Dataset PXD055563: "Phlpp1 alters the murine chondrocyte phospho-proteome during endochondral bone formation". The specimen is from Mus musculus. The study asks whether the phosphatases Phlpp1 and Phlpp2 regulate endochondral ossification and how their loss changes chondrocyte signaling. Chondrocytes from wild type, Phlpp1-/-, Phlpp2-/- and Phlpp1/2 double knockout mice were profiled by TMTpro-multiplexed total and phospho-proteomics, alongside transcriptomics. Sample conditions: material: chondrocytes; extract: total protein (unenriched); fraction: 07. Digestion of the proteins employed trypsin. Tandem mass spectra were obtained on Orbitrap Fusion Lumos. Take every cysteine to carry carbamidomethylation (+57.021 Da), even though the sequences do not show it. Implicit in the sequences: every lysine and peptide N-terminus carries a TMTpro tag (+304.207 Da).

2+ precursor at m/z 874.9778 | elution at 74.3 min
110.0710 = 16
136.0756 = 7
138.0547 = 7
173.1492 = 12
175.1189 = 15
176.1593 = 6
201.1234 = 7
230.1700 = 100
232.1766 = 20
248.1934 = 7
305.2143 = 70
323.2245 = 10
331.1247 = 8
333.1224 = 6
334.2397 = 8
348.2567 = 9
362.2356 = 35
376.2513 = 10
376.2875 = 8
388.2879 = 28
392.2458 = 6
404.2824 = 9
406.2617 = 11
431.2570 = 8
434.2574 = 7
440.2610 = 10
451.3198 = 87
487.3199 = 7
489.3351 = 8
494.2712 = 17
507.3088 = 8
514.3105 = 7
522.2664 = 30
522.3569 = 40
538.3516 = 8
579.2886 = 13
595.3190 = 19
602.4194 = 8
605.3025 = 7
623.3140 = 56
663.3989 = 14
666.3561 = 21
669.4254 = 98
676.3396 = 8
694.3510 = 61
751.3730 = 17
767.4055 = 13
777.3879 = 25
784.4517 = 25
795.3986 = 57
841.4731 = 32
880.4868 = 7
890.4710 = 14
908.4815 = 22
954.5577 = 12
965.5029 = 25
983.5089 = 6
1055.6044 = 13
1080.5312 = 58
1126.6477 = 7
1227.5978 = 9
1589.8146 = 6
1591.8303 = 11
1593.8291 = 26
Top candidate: GCTATLGN[Deamidated]FAK
Confidence: 0.99
PTMs: deamidation on N8
Theoretical neutral mass: 1747.9424 Da
Precursor error: -0.8 ppm
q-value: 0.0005
Neutral mass: 1747.941 Da
Identified fragments: 305.2143 cleaved tag; 333.1224 int(CTA); 334.2397 a1; 362.2356 b1; 451.3198 y1; 494.2712 a2; 522.2664 b2; 522.3569 y2; 595.3190 a3; 605.3025 b3-H2O; 623.3140 b3; 666.3561 a4; 669.4254 y3; 676.3396 b4-H2O; 694.3510 b4; 767.4055 a5; 777.3879 b5-H2O; 784.4517 y4; 795.3986 b5; 841.4731 y5; 880.4868 a6; 890.4710 b6-H2O; 908.4815 b6; 954.5577 y6; 965.5029 b7; 1055.6044 y7; 1080.5312 b8; 1126.6477 y8; 1227.5978 b9